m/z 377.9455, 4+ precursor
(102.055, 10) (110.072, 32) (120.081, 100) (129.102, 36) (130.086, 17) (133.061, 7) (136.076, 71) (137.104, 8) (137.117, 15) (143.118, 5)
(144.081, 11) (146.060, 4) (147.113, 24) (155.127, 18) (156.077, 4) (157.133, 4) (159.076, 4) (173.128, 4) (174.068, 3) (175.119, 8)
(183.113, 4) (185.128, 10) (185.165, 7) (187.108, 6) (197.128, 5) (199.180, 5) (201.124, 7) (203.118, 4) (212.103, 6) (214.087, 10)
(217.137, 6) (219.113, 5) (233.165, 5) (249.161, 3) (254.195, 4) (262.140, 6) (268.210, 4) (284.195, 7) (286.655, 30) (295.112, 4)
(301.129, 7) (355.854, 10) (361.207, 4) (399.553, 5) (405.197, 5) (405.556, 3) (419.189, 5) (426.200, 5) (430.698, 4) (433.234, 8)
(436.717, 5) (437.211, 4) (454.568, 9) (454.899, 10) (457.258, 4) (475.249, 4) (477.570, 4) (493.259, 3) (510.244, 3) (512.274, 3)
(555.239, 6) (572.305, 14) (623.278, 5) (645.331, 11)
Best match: FM(ox)TKIYHPNVDK (0.99)
Theoretical neutral mass: 1507.7493 Da | Matched intensity: 59%
What each peak is:
120.081  imm(F)
136.076  imm(Y)
129.102  y1-H2O
110.072  imm(H)
286.655  y5++
147.113  y1
130.086  y1-NH3
572.305  y5
454.899  y11+++ M+1
454.568  y11+++
301.129  internal-YH
262.140  y2
212.103  internal-PN
436.717  y7++
426.200  internal-PNVD
475.249  y4
295.112  b2
361.207  y3
405.556  y10+++
493.259  y8++

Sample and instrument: Source organism: Homo sapiens. Conditions of this sample: material: prostate tissue (FFPE); method: Super-SILAC spike-in, Q Exactive; extract: whole cell protein extract, FASP, SAX fractionated. Digestion enzyme: trypsin. Fragmentation used: HCD.